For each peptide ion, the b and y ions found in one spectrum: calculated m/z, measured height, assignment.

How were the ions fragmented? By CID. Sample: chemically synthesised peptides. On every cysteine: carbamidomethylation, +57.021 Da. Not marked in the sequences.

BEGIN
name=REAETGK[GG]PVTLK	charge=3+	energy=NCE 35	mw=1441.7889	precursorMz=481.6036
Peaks
147.113   20 (y1)
243.619   50 (b4++)
260.197   20 (y2)
279.186   130 (y5++)
286.151   30 (b2)
357.188   40 (b3)
361.245   90 (y3)
400.255   110 (y6++)
428.766   140 (y7++)
443.723   999 (b7++)
460.313   50 (y4)
486.231   80 (b4)
541.783   40 (b9++)
557.366   819 (y5)
587.278   140 (b5)
592.307   50 (b10++)
644.300   90 (b6)
648.849   90 (b11++)
799.504   20 (y6)
856.525   20 (y7)
886.438   40 (b7)
END

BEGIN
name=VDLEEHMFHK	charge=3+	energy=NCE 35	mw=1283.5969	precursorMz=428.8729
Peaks
147.113   10 (y1)
215.103   240 (b2)
216.124   20 (y3++)
328.187   20 (b3)
350.173   30 (y5++)
362.169   20 (b6++)
414.695   100 (y6++)
457.229   20 (b4)
479.216   80 (y7++)
535.758   999 (y8++)
562.281   20 (y4)
569.753   60 (b9++)
586.272   110 (b5)
593.271   779 (y9++)
END

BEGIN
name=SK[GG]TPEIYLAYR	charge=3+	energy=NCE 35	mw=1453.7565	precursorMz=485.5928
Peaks
175.119   10 (y1)
261.655   140 (y4++)
329.164   30 (b5++)
330.177   50 (b2)
338.182   310 (y2)
343.187   410 (y5++)
385.706   400 (b6++)
399.729   160 (y6++)
409.219   999 (y3)
431.225   90 (b3)
464.250   10 (y7++)
467.237   579 (b7++)
512.777   30 (y8++)
522.303   579 (y4)
523.779   739 (b8++)
559.298   250 (b9++)
563.301   60 (y9++)
640.830   20 (b10++)
657.320   190 (b5)
685.367   360 (y5)
770.404   360 (b6)
798.451   30 (y6)
933.468   160 (b7)
END

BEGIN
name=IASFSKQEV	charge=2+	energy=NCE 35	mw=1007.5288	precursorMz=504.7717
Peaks
185.128   310 (b2)
247.129   30 (y2)
272.160   100 (b3)
369.195   10 (y6++)
375.187   50 (y3)
381.711   20 (b7++)
412.711   110 (y7++)
419.229   50 (b4)
446.232   470 (b8++)
448.230   60 (y8++)
590.314   310 (y5)
634.356   50 (b6)
737.383   170 (y6)
762.414   140 (b7)
824.415   999 (y7)
891.457   220 (b8)
895.452   100 (y8)
END

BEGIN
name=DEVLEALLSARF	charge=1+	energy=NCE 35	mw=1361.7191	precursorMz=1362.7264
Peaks
480.257   10 (y4)
586.272   10 (b5)
593.341   20 (y5)
657.309   60 (b6)
706.425   20 (y6)
770.393   70 (b7)
777.462   310 (y7)
883.477   30 (b8)
906.504   20 (y8)
970.509   10 (b9)
1019.588   30 (y9)
1118.657   360 (y10)
1197.647   200 (b11)
1247.699   999 (y11)
END

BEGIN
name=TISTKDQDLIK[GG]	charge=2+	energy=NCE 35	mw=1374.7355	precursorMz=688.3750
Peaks
215.139   40 (b2)
261.156   759 (y1)
302.171   20 (b3)
323.674   10 (b6++)
374.240   340 (y2)
403.219   40 (b4)
445.217   20 (b8++)
487.324   190 (y3)
501.759   30 (b9++)
531.314   30 (b5)
558.301   60 (b10++)
581.309   599 (y9++)
602.351   150 (y4)
637.851   90 (y10++)
646.341   140 (b6)
730.409   180 (y5)
774.399   80 (b7)
845.436   110 (y6)
889.426   190 (b8)
973.531   50 (y7)
1002.510   270 (b9)
1074.579   70 (y8)
1115.594   999 (b10)
1161.611   310 (y9)
END

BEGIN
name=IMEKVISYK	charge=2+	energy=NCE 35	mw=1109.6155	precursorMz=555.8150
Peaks
245.132   130 (b2)
310.176   60 (y2)
357.715   10 (b6++)
369.231   20 (y6++)
374.174   60 (b3)
397.208   230 (y3)
433.753   110 (y7++)
482.762   10 (b8++)
499.273   799 (y8++)
502.269   70 (b4)
510.292   230 (y4)
601.338   120 (b5)
609.361   310 (y5)
714.422   150 (b6)
737.456   350 (y6)
801.454   60 (b7)
866.498   999 (y7)
964.517   110 (b8)
997.539   180 (y8)
END

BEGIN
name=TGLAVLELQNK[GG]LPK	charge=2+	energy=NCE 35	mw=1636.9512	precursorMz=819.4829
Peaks
244.166   230 (y2)
272.160   70 (b3)
343.198   120 (b4)
357.250   220 (y3)
442.266   200 (b5)
477.790   10 (y7++)
542.311   20 (y8++)
555.350   130 (b6)
598.854   70 (y9++)
599.388   220 (y4)
641.362   20 (b11++)
648.388   130 (y10++)
684.393   340 (b7)
697.904   50 (b12++)
713.430   549 (y5)
740.448   70 (y12++)
746.430   40 (b13++)
768.959   20 (y13++)
797.477   320 (b8)
841.489   500 (y6)
925.535   180 (b9)
954.573   589 (y7)
1039.578   90 (b10)
1083.616   679 (y8)
1196.700   739 (y9)
1281.716   350 (b11)
1295.768   160 (y10)
1366.805   40 (y11)
1394.800   999 (b12)
1491.853   10 (b13)
END

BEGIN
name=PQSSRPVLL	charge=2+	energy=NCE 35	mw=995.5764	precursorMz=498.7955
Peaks
226.119   290 (b2)
245.186   80 (y2)
313.151   50 (b3)
376.706   250 (b7++)
433.248   999 (b8++)
441.307   480 (y4)
450.269   40 (y8++)
556.284   130 (b5)
597.408   20 (y5)
653.337   20 (b6)
684.440   110 (y6)
752.405   140 (b7)
771.472   939 (y7)
865.489   90 (b8)
899.531   100 (y8)
END

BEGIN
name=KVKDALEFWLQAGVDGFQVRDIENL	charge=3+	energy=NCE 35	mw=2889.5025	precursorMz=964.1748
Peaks
356.266   29 (b3)
375.187   29 (y3)
429.738   14 (y7++)
466.266   14 (b8++)
471.293   43 (b4)
488.271   29 (y4)
542.330   71 (b5)
559.306   57 (b9++)
567.301   14 (y9++)
603.298   29 (y5)
615.848   71 (b10++)
653.325   14 (y11++)
655.414   100 (b6)
679.877   143 (b11++)
702.859   43 (y12++)
715.396   157 (b12++)
731.370   29 (y13++)
743.906   71 (b13++)
759.400   300 (y6)
766.889   57 (y14++)
784.456   171 (b7)
793.440   457 (b14++)
830.918   171 (y15++)
850.954   542 (b15++)
858.468   257 (y7)
879.465   171 (b16++)
887.460   86 (y16++)
931.525   314 (b8)
952.999   157 (b17++)
980.500   43 (y17++)
986.527   171 (y8)
1017.028   314 (b18++)
1054.034   71 (y18++)
1066.562   428 (b19++)
1117.604   143 (b9)
1118.555   257 (y19++)
1133.595   100 (y9)
1144.613   257 (b20++)
1175.097   86 (y20++)
1190.616   342 (y10)
1202.126   157 (b21++)
1210.616   43 (y21++)
1230.688   143 (b10)
1258.668   942 (b22++)
1268.129   71 (y22++)
1305.643   357 (y11)
1323.190   999 (b23++)
1332.177   57 (y23++)
1358.747   86 (b11)
1380.211   57 (b24++)
1381.711   86 (y24++)
1404.712   71 (y12)
1429.784   57 (b12)
1461.733   214 (y13)
1486.805   29 (b13)
1532.770   114 (y14)
1585.874   29 (b14)
1660.829   29 (y15)
1700.901   29 (b15)
1773.913   14 (y16)
END

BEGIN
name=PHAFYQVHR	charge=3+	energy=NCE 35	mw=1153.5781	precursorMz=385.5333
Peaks
156.593   90 (y2++)
175.119   180 (y1)
206.127   50 (y3++)
227.116   30 (b4++)
235.119   450 (b2)
270.156   30 (y4++)
306.156   60 (b3)
308.648   60 (b5++)
312.178   460 (y2)
351.688   170 (y5++)
372.677   310 (b6++)
411.246   579 (y3)
422.211   40 (b7++)
425.222   160 (y6++)
453.224   200 (b4)
460.741   999 (y7++)
490.741   90 (b8++)
529.270   569 (y8++)
539.305   180 (y4)
616.288   150 (b5)
702.368   70 (y5)
744.346   110 (b6)
843.415   20 (b7)
849.437   30 (y6)
END

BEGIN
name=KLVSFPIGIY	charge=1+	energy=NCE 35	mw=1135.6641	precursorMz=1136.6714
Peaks
562.324   200 (y5)
575.355   300 (b5)
672.408   20 (b6)
709.392   100 (y6)
785.492   180 (b7)
796.424   20 (y7)
842.513   110 (b8)
955.598   999 (b9)
1008.576   20 (y9)
END